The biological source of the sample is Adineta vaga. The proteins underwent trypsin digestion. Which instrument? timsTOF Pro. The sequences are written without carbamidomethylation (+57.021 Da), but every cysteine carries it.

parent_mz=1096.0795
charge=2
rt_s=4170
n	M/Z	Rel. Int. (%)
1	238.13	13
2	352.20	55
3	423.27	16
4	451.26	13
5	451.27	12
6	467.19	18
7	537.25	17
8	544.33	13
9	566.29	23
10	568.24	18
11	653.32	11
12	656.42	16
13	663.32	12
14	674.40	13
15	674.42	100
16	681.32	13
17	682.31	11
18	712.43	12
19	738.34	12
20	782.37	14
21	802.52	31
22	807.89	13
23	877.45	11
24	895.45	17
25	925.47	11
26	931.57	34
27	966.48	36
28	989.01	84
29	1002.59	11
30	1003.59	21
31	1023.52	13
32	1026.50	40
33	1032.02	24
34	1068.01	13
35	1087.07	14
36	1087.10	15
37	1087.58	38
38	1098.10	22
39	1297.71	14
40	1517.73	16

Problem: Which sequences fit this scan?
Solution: TLHVDDTIMYAEKPGFLLK
Probability: 0.99

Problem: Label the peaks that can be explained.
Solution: y6 (674.42), y7 (802.52), y8 (931.57), y9 (1002.59), y17++ (989.01), b3 (352.20), b4 (451.26), b5 (566.29), b6 (681.32), b7 (782.37), b8 (895.45), b9 (1026.50), b13 (1517.73), b14++ (807.89), b17++ (966.48), b6-H2O (663.32), b8-H2O (877.45), a4 (423.27), a6 (653.32), parent-H2O++ (1087.07), parent-NH3++ (1087.58), int. HVDD (467.19)

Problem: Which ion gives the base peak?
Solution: Identity of m/z 674.42: y6 - the last 6 residues (PGFLLK), charge 1+.